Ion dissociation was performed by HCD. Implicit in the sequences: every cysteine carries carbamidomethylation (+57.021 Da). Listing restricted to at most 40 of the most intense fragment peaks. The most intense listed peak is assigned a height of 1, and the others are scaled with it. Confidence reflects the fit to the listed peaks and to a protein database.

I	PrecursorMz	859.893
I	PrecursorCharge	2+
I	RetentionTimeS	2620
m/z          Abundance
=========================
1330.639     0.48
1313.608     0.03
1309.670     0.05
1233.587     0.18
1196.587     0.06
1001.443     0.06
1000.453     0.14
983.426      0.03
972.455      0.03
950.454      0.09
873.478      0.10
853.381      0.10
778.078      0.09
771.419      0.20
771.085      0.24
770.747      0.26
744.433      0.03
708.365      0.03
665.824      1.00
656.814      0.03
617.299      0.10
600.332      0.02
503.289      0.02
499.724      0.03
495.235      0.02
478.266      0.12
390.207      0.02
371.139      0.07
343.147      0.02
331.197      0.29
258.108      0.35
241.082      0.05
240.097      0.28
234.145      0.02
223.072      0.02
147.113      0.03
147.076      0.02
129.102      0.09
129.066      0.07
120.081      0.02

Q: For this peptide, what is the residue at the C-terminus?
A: Lysine (K).

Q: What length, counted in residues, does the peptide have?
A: The peptide is 14 residues long.

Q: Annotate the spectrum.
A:
- 147.113: y(1)
- 234.145: y(2)
- 331.197: y(3)
- 478.266: y(4)
- 950.454: y(8)
- 1233.587: y(10)
- 617.299: y(10)^2
- 1330.639: y(11)
- 665.824: y(11)^2
- 258.108: b(2)
- 129.102: y(1)-H2O
- 1313.608: y(11)-NH3
- 656.814: y(11)-H2O^2
- 240.097: b(2)-H2O
- 241.082: b(2)-NH3
- 371.139: b(3)-H2O
- 495.235: internal-PPWN
- 120.081: imm. F

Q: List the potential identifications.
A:
- EQMPPWNQTEFPSK	0.99

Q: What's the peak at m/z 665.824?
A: The peak at m/z 665.824 is assigned to y(11)^2, which represents the last 11 residues (PPWNQTEFPSK), charge 2+.

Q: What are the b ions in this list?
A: b2.

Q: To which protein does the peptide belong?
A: Cell division cycle-associated protein 3 (CDCA3, Q99618), residues 134 to 147.